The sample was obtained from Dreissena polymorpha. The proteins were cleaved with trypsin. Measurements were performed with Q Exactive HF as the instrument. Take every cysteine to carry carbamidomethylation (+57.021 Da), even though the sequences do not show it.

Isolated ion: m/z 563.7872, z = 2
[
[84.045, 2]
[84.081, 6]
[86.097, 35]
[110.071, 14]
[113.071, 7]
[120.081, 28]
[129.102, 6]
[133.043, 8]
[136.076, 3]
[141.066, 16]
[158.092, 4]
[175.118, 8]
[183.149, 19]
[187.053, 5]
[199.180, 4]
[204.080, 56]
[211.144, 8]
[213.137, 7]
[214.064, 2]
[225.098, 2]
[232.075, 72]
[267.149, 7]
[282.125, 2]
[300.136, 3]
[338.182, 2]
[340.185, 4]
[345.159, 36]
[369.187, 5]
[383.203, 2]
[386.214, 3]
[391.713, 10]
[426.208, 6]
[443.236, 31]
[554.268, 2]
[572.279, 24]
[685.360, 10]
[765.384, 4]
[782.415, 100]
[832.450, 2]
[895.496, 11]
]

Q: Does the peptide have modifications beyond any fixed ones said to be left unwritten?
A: None to report.

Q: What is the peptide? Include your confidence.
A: CALPIEGPGGR, 99%

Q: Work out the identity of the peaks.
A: 175.118: y1 +R, 386.214: y4 +PGG, 443.236: y5 +G, 572.279: y6 +E, 685.360: y7 +I, 782.415: y8 +P, 391.713: y8++, 895.496: y9 +L, 232.075: b2 +CA, 345.159: b3 +L, 158.092: y1-NH3, 369.187: y4-NH3, 426.208: y5-NH3, 554.268: y6-H2O, 765.384: y8-NH3, 214.064: b2-H2O, 133.043: a1, 204.080: a2, 183.149: internal-LP-CO, 211.144: internal-LP, 340.185: internal-PIE, 84.045: immonium E-H2O, 86.097: immonium L/I

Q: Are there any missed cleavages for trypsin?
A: The peptide contains none.

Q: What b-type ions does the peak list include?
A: b2 and b3.